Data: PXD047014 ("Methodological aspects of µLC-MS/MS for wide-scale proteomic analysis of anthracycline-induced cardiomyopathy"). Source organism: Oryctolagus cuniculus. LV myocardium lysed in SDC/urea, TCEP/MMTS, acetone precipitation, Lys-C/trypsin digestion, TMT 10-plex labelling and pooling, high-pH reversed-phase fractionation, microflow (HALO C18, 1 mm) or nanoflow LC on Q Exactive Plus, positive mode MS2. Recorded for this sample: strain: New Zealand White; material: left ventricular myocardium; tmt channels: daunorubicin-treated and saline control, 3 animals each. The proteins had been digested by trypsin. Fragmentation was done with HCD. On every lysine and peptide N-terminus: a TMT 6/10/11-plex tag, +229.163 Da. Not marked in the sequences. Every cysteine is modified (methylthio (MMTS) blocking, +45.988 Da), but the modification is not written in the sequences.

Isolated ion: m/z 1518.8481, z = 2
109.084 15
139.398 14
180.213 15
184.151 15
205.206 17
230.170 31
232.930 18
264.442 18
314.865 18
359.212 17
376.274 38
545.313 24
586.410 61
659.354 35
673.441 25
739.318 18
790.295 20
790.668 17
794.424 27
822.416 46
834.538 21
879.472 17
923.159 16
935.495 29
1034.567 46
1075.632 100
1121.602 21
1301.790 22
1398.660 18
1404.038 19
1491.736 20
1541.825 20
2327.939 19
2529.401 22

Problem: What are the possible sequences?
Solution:
1) ESVNYLVSQQNMLLIPASFSPLK [0.99]

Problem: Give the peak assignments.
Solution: y1 +K 376.27 | y3 +PL 586.41 | y4 +S 673.44 | y8 1075.63 | y10 +LI 1301.79 | b1 +E 359.21 | b3 +SV 545.31 | b4 +N 659.35 | b5 +Y 822.42 | b6 +L 935.50 | b7 +V 1034.57 | b8 +S 1121.60 | a5 794.42 | whole tag 230.17